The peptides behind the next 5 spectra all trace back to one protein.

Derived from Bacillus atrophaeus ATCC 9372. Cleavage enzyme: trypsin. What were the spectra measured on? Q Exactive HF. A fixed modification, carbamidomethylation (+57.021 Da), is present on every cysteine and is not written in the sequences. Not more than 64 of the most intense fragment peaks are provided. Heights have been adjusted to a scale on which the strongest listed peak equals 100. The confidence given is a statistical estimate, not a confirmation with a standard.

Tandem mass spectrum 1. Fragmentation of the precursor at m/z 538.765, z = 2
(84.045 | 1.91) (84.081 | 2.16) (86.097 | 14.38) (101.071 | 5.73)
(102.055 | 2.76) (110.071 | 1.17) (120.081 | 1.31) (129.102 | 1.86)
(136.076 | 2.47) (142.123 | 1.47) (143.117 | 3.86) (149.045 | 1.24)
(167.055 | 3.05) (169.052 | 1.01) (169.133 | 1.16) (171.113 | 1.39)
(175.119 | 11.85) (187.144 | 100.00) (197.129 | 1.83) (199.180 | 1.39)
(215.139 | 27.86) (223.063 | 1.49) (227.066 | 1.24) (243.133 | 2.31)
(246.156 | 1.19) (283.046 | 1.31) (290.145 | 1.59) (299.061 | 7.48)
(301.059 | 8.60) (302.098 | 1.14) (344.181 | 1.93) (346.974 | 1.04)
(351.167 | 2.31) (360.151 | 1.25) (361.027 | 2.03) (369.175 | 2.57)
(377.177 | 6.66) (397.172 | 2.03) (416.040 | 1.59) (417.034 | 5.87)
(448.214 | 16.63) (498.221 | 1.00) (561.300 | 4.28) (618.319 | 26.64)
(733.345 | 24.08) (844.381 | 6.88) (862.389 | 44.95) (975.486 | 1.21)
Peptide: TLEDGLASDR
ID confidence: firm, 99%
Explained peaks: 187.14 is a2 | 862.39 is y8 | 215.14 is b2 | 618.32 is y6 | 733.35 is y7 | 448.21 is y4 | 86.10 is Imm-L/I | 175.12 is y1 | 844.38 is y8-H2O | 377.18 is y3 | 561.30 is y5 | 143.12 is int GL-CO | 102.06 is Imm-E | 243.13 is int LE | 344.18 is b3 | 84.05 is Imm-E-H2O | 197.13 is b2-H2O | 290.15 is y2 | 171.11 is int GL | 360.15 is y3-NH3 | 302.10 is int EDG | 498.22 is b5-H2O

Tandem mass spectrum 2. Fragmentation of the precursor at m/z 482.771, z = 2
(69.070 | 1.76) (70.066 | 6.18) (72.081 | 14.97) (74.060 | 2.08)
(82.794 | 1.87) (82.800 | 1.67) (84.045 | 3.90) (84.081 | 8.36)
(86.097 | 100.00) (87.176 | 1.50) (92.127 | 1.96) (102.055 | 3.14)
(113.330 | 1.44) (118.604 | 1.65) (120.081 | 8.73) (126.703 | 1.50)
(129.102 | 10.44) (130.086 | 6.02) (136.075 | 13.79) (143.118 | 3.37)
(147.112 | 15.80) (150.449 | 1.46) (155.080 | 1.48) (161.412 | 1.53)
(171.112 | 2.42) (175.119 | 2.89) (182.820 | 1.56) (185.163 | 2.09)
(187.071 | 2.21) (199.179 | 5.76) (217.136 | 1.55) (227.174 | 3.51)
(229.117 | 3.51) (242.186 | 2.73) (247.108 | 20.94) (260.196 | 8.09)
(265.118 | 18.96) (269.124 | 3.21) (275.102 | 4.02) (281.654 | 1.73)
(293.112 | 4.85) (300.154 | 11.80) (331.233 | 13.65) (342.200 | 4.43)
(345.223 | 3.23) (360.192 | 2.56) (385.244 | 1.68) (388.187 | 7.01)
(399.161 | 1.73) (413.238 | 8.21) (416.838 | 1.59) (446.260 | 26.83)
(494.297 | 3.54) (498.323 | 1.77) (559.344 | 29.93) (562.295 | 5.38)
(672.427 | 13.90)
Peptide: EYLLDALK
ID confidence: firm, 99%
Explained peaks: 86.10 is Imm-L/I | 559.34 is y5 | 446.26 is y4 | 265.12 is a2 | 147.11 is y1 | 672.43 is y6 | 136.08 is Imm-Y | 331.23 is y3 | 300.15 is int LDA | 129.10 is y1-H2O | 84.08 is Imm-K-NH3 | 413.24 is int LLDA | 260.20 is y2 | 388.19 is b3-H2O | 130.09 is y1-NH3 | 199.18 is int LL-CO | 293.11 is b2 | 342.20 is int LLD | 275.10 is b2-H2O | 84.05 is Imm-E-H2O | 227.17 is int LL | 229.12 is int LD | 102.06 is a1 | 242.19 is y2-H2O | 187.07 is int DA

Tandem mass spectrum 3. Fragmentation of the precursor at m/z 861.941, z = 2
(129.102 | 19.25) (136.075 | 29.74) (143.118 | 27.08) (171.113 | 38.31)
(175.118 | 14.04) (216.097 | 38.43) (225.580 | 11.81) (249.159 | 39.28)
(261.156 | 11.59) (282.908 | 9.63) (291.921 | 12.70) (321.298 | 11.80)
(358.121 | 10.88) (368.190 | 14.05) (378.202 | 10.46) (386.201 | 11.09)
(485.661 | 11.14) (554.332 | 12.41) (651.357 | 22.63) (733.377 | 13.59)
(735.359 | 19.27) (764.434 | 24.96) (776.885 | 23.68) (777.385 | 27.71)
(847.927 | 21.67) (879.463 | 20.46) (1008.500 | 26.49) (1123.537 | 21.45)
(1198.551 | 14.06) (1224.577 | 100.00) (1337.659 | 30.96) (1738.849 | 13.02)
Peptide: GISQITDEDINFSKR
ID confidence: good, 90%
Explained peaks: 1224.58 is y10 | 216.10 is int SQ | 171.11 is b2 | 1337.66 is y11 | 777.39 is y13++ iso1 | 143.12 is a2 | 1008.50 is y8 | 764.43 is y6 | 776.89 is y13++ | 651.36 is y5 | 1123.54 is y9 | 879.46 is y7 | 368.19 is b4-H2O | 175.12 is y1 | 733.38 is y12++ | 386.20 is b4

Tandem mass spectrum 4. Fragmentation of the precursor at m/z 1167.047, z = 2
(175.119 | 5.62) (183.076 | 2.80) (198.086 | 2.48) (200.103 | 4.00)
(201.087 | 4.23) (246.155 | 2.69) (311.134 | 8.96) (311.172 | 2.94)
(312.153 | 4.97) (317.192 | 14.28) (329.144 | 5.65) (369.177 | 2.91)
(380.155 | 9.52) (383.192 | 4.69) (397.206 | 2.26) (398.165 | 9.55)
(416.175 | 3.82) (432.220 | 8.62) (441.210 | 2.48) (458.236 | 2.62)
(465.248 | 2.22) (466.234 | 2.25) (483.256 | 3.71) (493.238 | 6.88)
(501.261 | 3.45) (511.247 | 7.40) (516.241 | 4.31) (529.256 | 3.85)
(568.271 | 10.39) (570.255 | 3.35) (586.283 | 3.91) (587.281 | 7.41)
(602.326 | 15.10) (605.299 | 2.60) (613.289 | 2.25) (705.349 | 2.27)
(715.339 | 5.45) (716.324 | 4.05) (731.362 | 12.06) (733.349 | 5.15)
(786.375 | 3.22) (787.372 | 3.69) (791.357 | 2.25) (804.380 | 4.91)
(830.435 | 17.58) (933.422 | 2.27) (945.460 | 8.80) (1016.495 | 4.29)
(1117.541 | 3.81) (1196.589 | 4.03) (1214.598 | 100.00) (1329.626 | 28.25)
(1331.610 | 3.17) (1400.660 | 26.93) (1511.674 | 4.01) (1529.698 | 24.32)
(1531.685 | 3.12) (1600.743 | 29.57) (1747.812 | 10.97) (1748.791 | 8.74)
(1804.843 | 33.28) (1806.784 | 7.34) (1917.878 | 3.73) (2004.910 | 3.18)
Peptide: EAQSLGFAEADPTADVEGLDAAR
ID confidence: firm, 99%
Explained peaks: 1214.60 is y12 | 1804.84 is y18 | 1600.74 is y16 | 1329.63 is y13 | 1400.66 is y14 | 1529.70 is y15 | 830.44 is y8 | 602.33 is y6 | 317.19 is y3 | 731.36 is y7 | 1747.81 is y17 | 568.27 is b6-H2O | 398.17 is b4-H2O | 311.13 is b3-H2O | 945.46 is y9 | 432.22 is y4 | 511.25 is b5-H2O | 329.14 is b3 | 175.12 is y1 | 715.34 is b7-H2O | 733.35 is b7 | 804.38 is b8 | 1016.50 is y10 | 201.09 is b2 | 716.32 is b7-NH3 | 1196.59 is y12-H2O | 1511.67 is y15-H2O | 200.10 is int AQ | 586.28 is b6 | 529.26 is b5 | 416.18 is b4 | 1117.54 is y11 | 786.38 is b8-H2O | 183.08 is b2-H2O | 246.16 is y2 | 933.42 is b9

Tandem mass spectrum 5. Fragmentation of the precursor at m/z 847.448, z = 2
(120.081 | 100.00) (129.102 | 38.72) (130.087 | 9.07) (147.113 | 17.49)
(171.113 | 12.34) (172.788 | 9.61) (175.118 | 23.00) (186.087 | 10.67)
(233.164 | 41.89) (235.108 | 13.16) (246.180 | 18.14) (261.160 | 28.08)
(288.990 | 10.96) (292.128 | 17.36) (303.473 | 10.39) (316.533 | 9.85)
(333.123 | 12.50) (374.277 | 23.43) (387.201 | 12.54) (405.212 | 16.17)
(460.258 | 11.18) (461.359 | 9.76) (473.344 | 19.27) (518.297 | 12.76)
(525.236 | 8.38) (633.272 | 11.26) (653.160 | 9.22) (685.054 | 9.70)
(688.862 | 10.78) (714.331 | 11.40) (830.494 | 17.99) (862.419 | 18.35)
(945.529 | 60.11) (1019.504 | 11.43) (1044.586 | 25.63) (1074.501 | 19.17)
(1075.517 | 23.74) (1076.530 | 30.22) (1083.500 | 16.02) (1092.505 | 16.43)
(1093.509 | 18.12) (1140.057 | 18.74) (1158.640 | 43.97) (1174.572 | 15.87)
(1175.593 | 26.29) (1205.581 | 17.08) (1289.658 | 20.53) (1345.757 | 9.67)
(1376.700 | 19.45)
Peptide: LGFSMNVDLEDVKVK
ID confidence: firm, 99%
Explained peaks: 120.08 is Imm-F | 945.53 is y8 | 1158.64 is y10 | 129.10 is y1-H2O | 1044.59 is y9 | 374.28 is y3 | 1289.66 is y11 | 1376.70 is y12 | 473.34 is y4 | 246.18 is y2 | 830.49 is y7 | 147.11 is y1 | 292.13 is int GFS | 405.21 is b4 | 235.11 is int FS | 387.20 is b4-H2O | 333.12 is int SMN | 171.11 is b2 | 633.27 is b6-NH3 | 688.86 is y12++ | 130.09 is y1-NH3

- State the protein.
  Homoserine dehydrogenase (BATR1942_13955, A0ABM5M0Z4).

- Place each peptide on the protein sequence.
  EYLLDALK (88-95), TLEDGLASDR (141-150), EAQSLGFAEADPTADVEGLDAAR (182-204), LGFSMNVDLEDVKVK (212-226), GISQITDEDINFSKR (227-241).

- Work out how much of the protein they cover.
  They cover 16% of the protein, 71 of its 433 residues.